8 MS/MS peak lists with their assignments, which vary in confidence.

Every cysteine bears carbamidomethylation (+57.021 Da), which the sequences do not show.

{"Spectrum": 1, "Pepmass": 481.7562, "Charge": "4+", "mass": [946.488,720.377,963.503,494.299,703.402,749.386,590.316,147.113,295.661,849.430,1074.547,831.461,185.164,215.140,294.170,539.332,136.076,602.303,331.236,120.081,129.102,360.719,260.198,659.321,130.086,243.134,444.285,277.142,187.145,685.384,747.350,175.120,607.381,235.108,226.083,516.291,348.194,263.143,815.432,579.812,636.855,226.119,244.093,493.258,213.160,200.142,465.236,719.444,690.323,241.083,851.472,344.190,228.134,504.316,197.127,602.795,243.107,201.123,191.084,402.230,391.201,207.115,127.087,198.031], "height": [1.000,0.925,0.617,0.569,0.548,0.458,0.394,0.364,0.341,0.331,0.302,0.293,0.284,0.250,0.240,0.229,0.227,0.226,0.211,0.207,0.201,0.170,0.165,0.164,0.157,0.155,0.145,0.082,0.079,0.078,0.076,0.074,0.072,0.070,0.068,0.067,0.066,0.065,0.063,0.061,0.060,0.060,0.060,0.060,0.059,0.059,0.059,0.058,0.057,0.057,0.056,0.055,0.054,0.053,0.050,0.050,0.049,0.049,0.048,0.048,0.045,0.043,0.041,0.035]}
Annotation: 147.113 [y1+ +K]; 260.198 [y2+ +I]; 331.236 [y3+ +A]; 494.299 [y4+ +Y]; 607.381 [y5+ +I]; 294.170 [b2+ +HR]; 590.316 [b5+ +PAQ]; 295.661 [b5++]; 703.402 [b6+ +I]; 831.461 [b7+ +Q]; 946.488 [b8+ +D]; 1074.547 [b9+ +Q]; 602.303 [b10++ +E]; 659.321 [b11++ +N]; 129.102 [y1-H2O+]; 130.086 [y1-NH3+]; 602.795 [y10-NH3++]; 277.142 [b2-NH3+]; 465.236 [b8-NH3++]; 200.142 [int NI-CO]; 207.115 [int YA-CO]; 228.134 [int NI]; 235.108 [int YA]; 244.093 [int QD]; 348.194 [int IYA]; 391.201 [int NIY]; 136.076 [immonium Y]
Peptide call: HRPAQIQDQENIYAIK - near certain
Modifications: none; Explained intensity: 53%; Cleavages seen: 12 of 15

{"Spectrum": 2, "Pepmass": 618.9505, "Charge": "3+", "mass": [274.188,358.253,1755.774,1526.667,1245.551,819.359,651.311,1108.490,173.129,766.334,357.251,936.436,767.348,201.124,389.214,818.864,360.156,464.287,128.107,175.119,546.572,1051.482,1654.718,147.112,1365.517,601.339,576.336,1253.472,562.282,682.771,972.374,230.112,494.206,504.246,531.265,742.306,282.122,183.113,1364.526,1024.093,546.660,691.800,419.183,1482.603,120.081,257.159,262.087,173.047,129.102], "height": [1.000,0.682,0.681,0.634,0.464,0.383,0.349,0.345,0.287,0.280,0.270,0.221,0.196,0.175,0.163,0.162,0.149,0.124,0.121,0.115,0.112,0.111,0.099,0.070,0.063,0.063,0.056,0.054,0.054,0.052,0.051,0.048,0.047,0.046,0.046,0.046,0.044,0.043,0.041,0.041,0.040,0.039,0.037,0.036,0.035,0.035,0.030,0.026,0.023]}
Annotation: 175.119 [y1+ +R]; 274.188 [y2+ +V]; 389.214 [y3+ +D]; 504.246 [y4+ +D]; 651.311 [y5+ +F]; 766.334 [y6+ +D]; 936.436 [y8+ +GI]; 1051.482 [y9+ +D]; 1108.490 [y10+ +G]; 1245.551 [y11+ +H]; 691.800 [y12++ +H]; 1526.667 [y14+ +GS]; 1654.718 [y15+ +Q]; 1755.774 [y16+ +T]; 201.124 [b2+ +VT]; 257.159 [y2-NH3+]; 818.864 [y15-H2O++]; 819.359 [y15-NH3++]; 183.113 [b2-H2O+]; 173.129 [a2+]; 230.112 [int TQ]; 282.122 [int GSH]; 120.081 [immonium F]
Peptide call: VTQGSHHGDGIDFDDVR - near certain
Modifications: none; Explained intensity: 69%; Cleavages seen: 14 of 16

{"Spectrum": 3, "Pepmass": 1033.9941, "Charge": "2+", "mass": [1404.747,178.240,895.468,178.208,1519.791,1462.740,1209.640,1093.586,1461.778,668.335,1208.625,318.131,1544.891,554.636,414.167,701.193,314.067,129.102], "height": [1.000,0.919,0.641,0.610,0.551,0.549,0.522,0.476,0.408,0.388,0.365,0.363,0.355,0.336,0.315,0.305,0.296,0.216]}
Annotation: 668.335 [y6+]; 895.468 [y8+ +LN]; 1093.586 [y10+ +VV]; 1208.625 [y11+ +D]; 1404.747 [y13+ +PV]; 1461.778 [y14+ +G]; 318.131 [b3+ +TTD]
Peptide call: TTDACGGPVDVVLNFGTTSR - very likely
Modifications: only the fixed ones; Explained intensity: 42%; Cleavages seen: 7 of 19

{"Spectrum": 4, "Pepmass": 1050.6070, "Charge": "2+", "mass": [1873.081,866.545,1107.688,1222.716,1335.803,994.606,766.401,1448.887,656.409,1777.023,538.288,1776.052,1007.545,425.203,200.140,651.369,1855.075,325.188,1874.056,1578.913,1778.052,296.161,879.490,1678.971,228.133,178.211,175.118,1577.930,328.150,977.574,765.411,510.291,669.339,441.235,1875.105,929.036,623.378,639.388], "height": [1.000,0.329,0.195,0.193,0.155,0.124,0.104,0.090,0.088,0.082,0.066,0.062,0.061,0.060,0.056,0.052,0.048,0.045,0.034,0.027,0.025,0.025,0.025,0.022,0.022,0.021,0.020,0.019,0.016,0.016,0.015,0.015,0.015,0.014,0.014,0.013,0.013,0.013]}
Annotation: 175.118 [y1+ +R]; 656.409 [y6+]; 866.545 [y8+ +PL]; 994.606 [y9+ +Q]; 1107.688 [y10+ +L]; 1222.716 [y11+ +D]; 1335.803 [y12+ +L]; 1448.887 [y13+ +L]; 1577.930 [y14+ +E]; 1678.971 [y15+ +T]; 1873.081 [y17+ +PP]; 228.133 [b2+ +NL]; 325.188 [b3+ +P]; 765.411 [b7+]; 639.388 [y6-NH3+]; 977.574 [y9-NH3+]; 1855.075 [y17-H2O+]; 200.140 [a2+]; 296.161 [int PPT]; 328.150 [int PTE]; 425.203 [int PPTE]; 441.235 [int PTEL]; 538.288 [int PPTEL]; 651.369 [int PPTELL]
Peptide call: NLPPTELLDLQPLPISALR - near certain
Modifications: none; Explained intensity: 84%; Cleavages seen: 12 of 18

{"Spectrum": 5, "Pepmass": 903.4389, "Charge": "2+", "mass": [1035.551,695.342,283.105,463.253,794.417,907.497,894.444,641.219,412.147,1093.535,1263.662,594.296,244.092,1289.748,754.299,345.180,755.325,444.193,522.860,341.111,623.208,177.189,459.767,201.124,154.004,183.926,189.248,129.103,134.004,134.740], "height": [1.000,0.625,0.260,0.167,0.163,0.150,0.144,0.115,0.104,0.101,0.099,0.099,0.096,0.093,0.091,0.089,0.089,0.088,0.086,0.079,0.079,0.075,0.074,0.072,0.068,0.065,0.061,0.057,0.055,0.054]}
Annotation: 463.253 [y4+]; 594.296 [y5+ +M]; 695.342 [y6+ +T]; 794.417 [y7+ +V]; 907.497 [y8+ +I]; 1035.551 [y10+ +GA]; 129.103 [y1-H2O+]; 345.180 [y3-NH3+]; 283.105 [b3-NH3+]; 412.147 [b4-NH3+]; 641.219 [b6-NH3+]; 754.299 [b7-NH3+]; 1093.535 [b11-H2O+]; 894.444 [prec-H2O++]; 201.124 [int VT]; 244.092 [int NE]
Peptide call: QGNEDNLGAIVTMTQSK - very likely
Modifications: none; Explained intensity: 76%; Cleavages seen: 6 of 16

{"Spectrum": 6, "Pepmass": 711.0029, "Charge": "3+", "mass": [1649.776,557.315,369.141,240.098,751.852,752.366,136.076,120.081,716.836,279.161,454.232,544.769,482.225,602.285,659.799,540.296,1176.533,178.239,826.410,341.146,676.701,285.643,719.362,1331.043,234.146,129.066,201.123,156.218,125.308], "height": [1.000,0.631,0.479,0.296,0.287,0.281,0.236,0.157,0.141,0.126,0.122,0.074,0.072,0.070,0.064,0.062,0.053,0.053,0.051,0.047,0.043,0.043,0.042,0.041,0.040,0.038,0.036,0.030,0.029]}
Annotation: 557.315 [y4+]; 279.161 [y4++]; 544.769 [y9++]; 602.285 [y10++ +D]; 659.799 [y11++ +D]; 751.852 [y13++ +AL]; 1649.776 [y14+ +F]; 240.098 [b2+ +[-17.0265]-QQ]; 369.141 [b3+ +E]; 482.225 [b4+ +I]; 341.146 [a3+]; 454.232 [a4+]; 201.123 [int LS]; 120.081 [immonium F]
Peptide call: [-17.0265]-QQEIFALDDLSESDPRER - very likely
Modifications: cyclisation to pyroglutamate on the N-terminus; Explained intensity: 75%; Cleavages seen: 8 of 17

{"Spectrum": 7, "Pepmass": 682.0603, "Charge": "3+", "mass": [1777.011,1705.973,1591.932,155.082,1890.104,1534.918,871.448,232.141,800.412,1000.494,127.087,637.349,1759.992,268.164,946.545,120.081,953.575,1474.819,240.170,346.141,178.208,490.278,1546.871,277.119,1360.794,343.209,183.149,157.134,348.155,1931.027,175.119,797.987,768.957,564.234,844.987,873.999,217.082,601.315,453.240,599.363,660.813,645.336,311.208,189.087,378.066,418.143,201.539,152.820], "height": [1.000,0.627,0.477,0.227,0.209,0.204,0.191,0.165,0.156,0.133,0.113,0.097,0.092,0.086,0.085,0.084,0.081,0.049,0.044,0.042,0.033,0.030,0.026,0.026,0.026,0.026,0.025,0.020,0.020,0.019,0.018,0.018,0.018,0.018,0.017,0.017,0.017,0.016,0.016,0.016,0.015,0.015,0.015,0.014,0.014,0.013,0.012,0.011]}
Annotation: 175.119 [y1+ +R]; 232.141 [y2+ +G]; 953.575 [y9+]; 1534.918 [y14+]; 1591.932 [y15+ +G]; 1705.973 [y16+ +N]; 1777.011 [y17+ +A]; 1890.104 [y18+ +I]; 155.082 [b2+ +GP]; 268.164 [b3+ +I]; 1759.992 [y17-NH3+]; 127.087 [a2+]; 240.170 [a3+]
Peptide call: GPIANGPLQSRPLVALLDGR - very likely
Modifications: none; Explained intensity: 71%; Cleavages seen: 8 of 19

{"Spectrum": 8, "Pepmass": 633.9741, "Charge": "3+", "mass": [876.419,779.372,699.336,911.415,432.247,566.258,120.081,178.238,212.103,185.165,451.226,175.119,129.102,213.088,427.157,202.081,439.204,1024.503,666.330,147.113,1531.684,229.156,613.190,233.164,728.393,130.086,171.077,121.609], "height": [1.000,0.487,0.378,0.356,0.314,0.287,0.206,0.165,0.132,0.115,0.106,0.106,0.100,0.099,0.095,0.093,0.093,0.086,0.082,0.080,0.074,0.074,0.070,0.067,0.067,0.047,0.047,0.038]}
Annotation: 175.119 [y1+ +R]; 451.226 [y3+ +FE]; 566.258 [y4+ +D]; 779.372 [y6+ +NV]; 876.419 [y7+ +P]; 699.336 [b6+]; 911.415 [b8+ +PD]; 1024.503 [b9+ +L]; 185.165 [a2+]; 212.103 [int PN]; 213.088 [int PD]; 120.081 [immonium F]
Peptide call: IVAHMM[+15.9949]PDLPNVDFER - toss-up or IVAHM[+15.9949]MPDLPNVDFER - toss-up

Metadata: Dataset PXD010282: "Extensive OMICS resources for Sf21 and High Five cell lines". Species listed for the study: Spodoptera frugiperda and Trichoplusia ni. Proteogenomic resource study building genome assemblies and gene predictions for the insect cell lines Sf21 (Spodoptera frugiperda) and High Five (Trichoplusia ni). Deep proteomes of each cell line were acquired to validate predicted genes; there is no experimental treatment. Protease used: trypsin. Fragment peaks have been charge-reduced to 1+ wherever their charge could be determined.